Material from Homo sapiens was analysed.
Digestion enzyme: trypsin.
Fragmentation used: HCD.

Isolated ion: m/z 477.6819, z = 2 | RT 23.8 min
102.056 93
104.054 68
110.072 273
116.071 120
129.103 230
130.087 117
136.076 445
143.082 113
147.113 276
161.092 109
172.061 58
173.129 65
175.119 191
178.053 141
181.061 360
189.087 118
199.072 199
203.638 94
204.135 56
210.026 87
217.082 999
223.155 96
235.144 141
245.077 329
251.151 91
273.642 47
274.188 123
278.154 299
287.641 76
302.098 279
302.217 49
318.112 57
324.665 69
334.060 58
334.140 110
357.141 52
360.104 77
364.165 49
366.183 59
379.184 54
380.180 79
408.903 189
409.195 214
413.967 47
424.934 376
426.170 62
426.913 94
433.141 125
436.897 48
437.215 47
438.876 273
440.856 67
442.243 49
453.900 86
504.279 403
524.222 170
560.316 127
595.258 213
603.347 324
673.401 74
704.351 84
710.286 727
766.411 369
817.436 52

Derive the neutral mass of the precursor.
953.349 Da, from (m/z − 1.00728) × 2.

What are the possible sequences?
DEDADMMK (prob. 99%)

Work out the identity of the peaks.
y(1) 147.113, y(2) 278.154, y(3) 409.195, y(4) 524.222, y(5) 595.258, y(6) 710.286, b(2) 245.077, b(3) 360.104, y(1)-18 129.103, y(1)-17 130.087, a(2) 217.082, internal-DAD 302.098, internal-ADM 318.112, internal-DADM 433.141, imm(E) 102.056, imm(M) 104.054

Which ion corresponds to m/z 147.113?
m/z: 147.113 | Ion: y(1) | Description: the last residue (K), charge 1+